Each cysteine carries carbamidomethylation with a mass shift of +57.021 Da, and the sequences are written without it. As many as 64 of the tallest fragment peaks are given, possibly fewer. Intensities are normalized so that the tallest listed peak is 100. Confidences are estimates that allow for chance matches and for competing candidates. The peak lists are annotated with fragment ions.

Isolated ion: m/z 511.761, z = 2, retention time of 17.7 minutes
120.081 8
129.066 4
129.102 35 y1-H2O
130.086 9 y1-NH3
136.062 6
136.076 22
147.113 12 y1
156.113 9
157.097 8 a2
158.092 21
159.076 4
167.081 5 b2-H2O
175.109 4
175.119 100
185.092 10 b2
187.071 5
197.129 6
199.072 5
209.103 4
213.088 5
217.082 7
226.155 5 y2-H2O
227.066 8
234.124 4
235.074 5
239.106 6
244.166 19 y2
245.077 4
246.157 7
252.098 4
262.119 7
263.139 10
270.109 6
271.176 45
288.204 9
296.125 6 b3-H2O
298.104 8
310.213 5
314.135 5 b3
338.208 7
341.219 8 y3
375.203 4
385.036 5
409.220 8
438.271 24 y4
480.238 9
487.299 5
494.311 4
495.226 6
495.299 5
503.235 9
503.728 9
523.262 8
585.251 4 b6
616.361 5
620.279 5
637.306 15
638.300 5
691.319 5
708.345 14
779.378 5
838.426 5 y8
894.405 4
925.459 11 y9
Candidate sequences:
#1 PSEAEAPPPK (secure)
Modifications: none
Monoisotopic mass: 1021.5080 Da
Cleavages seen: 7 of 9
Species: Homo sapiens
Observed mass: 1021.507 Da
Specificity: one end was not made by the enzyme

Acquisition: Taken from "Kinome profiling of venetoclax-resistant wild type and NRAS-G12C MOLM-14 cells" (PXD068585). Sample: Homo sapiens. Recorded for this sample: strain: MOLM-14; material: cells; genotype: NRAS G12C; extract: multiplexed kinase inhibitor bead enrichment. The proteins were cleaved with trypsin. Fragment spectra were generated by HCD and measured on Q Exactive HF.